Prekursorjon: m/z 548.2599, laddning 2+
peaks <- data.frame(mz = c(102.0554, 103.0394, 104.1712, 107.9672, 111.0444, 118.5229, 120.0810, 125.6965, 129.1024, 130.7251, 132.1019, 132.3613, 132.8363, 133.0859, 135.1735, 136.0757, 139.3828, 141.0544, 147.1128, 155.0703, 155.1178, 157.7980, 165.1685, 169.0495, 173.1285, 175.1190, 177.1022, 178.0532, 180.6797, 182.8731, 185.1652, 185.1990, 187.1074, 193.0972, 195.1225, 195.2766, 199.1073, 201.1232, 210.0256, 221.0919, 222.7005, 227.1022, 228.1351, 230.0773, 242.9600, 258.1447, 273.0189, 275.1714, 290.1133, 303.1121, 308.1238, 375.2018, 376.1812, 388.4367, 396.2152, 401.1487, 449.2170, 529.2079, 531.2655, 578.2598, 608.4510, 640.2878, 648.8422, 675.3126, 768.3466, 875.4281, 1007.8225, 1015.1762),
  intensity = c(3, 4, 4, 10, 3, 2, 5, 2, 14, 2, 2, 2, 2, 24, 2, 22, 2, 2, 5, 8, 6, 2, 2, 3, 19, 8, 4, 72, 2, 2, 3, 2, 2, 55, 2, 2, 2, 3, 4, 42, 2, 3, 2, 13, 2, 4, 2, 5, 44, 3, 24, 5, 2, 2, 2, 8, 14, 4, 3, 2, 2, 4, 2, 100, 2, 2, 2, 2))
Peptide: GYSIPEC(+71.04)QK
Estimated probability: 90%
Formula: C47H74N12O16S | Calculated monoisotopic mass: 1094.5066 Da | Mass error: -1.3 ppm | Explained intensity: 61% | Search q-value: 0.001 | Order taken from the database: G1-Y2
Fragment matches: 102.06 E immonium, 129.10 y1-H2O+, 136.08 Y immonium, 147.11 y1+, 173.13 int SI-CO, 193.10 a2+, 199.11 int PE-CO, 201.12 int SI, 221.09 b2+, 227.10 int PE, 258.14 y2-NH3+, 275.17 y2+, 290.11 b3-H2O+, 303.11 int C(+71.04)Q, 308.12 b3+, 401.15 int PEC(+71.04), 449.22 y3+, 529.21 int PEC(+71.04)Q, 578.26 y4+, 675.31 y5+, 875.43 y7+

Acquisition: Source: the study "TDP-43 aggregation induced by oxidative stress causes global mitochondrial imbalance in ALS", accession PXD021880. Taxonomy: Mus musculus. The digestion used trypsin. The instrument used was Q Exactive HF. The peak lists were processed by MaxQuant, which moves fragments of known charge to their 1+ m/z.